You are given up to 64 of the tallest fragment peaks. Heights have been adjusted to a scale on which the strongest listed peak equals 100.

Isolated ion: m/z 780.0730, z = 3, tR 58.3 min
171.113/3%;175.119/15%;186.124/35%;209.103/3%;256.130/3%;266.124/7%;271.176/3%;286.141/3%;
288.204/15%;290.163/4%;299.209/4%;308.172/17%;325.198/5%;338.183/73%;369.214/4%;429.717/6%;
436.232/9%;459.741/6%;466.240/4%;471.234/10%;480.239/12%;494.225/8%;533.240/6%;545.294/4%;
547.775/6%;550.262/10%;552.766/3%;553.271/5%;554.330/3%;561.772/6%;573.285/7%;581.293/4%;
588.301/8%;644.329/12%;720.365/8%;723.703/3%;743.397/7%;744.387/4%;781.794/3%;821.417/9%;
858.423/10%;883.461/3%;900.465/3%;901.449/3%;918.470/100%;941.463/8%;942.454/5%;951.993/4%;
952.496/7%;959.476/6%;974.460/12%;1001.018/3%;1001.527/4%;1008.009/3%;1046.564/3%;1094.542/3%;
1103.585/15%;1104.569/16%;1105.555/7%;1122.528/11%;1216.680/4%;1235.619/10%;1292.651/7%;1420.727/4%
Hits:
* VAHQHAVDTYLGKPTGLPDYR - 0.99
PTMs: none; Elemental formula: C105H160N30O31; Calculated monoisotopic mass: 2337.1866 Da; Error: +4.5 ppm; Explained intensity: 83%; Cleavages seen: 17 of 20; Measured neutral mass: 2337.197 Da; Residues the ladder does not order: V1-A2, G16-L17, P18-D19
What each peak is:
171.113/3% <b2>;175.119/15% <y1>;186.124/35% <internal GK>;209.103/3% <internal AH>;256.130/3% <internal PTG>;266.124/7% <internal HQ>;271.176/3% <?>;286.141/3% <internal AVD>;
288.204/15% <?>;290.163/4% <b3-H2O>;299.209/4% <internal LGK>;308.172/17% <b3>;325.198/5% <?>;338.183/73% <y2>;369.214/4% <internal PTGL>;429.717/6% <b8 2+>;
436.232/9% <b4>;459.741/6% <y8 2+>;466.240/4% <?>;471.234/10% <b9-H2O 2+>;480.239/12% <b9 2+>;494.225/8% <?>;533.240/6% <y4-NH3>;545.294/4% <a5>;
547.775/6% <?>;550.262/10% <y4>;552.766/3% <b10-H2O 2+>;553.271/5% <?>;554.330/3% <?>;561.772/6% <b10 2+>;573.285/7% <b5>;581.293/4% <internal PTGLPD>;
588.301/8% <?>;644.329/12% <b6>;720.365/8% <y6>;723.703/3% <?>;743.397/7% <b7>;744.387/4% <?>;781.794/3% <?>;821.417/9% <y7>;
858.423/10% <b8>;883.461/3% <y16 2+>;900.465/3% <y8-H2O>;901.449/3% <y8-NH3>;918.470/100% <y8>;941.463/8% <b9-H2O>;942.454/5% <b9-NH3>;951.993/4% <y17 2+>;
952.496/7% <y17 2+ isotope>;959.476/6% <b9>;974.460/12% <?>;1001.018/3% <b19 2+>;1001.527/4% <b19 2+ isotope>;1008.009/3% <?>;1046.564/3% <y9>;1094.542/3% <a10>;
1103.585/15% <y10>;1104.569/16% <?>;1105.555/7% <?>;1122.528/11% <b10>;1216.680/4% <y11>;1235.619/10% <b11>;1292.651/7% <b12>;1420.727/4% <b13>

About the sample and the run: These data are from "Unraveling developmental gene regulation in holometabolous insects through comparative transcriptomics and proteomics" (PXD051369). Sample from Bombyx mori. Experimental condition: material: whole animal; time: pupa, day 3 post-pupation; stage: pupa. The proteins were cleaved with trypsin. MS2 spectra: HCD, acquired on Orbitrap Exploris 480.